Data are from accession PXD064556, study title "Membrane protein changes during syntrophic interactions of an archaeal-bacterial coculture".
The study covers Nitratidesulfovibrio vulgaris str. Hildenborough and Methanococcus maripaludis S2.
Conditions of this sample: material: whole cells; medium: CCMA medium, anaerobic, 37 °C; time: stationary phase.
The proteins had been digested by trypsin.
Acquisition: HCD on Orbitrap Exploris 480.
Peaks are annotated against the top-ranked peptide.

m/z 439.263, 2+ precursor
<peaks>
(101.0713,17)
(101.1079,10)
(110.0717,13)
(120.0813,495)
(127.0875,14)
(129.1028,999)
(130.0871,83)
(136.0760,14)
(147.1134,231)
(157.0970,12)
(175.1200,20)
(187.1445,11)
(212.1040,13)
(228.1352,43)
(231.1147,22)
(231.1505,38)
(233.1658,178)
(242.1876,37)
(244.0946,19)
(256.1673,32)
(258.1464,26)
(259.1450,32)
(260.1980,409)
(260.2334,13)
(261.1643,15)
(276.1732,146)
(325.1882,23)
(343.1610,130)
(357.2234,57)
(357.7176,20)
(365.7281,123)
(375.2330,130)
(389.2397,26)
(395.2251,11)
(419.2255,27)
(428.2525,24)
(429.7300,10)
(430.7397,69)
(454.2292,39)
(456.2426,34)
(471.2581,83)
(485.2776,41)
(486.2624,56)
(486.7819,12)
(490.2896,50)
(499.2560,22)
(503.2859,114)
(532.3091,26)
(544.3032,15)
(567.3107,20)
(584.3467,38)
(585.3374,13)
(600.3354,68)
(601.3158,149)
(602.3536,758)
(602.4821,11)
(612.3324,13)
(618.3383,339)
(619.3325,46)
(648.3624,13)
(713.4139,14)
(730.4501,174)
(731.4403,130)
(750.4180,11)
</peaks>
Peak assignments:
- 147.11: y1
- 260.20: y2
- 503.29: y4
- 602.35: y5
- 730.45: y6
- 365.73: y6 2+
- 276.17: b2
- 129.10: y1-H2O
- 130.09: y1-NH3
- 242.19: y2-H2O
- 485.28: y4-H2O
- 584.35: y5-H2O
- 259.15: b2-NH3
- 228.14: internal VQ
- 244.09: internal QD
- 343.16: internal VQD
- 471.26: internal KVQD
- 101.07: Imm-Q
- 101.11: Imm-K
- 120.08: Imm-F
Top candidate: FKVQDLK
Assignment confidence: moderate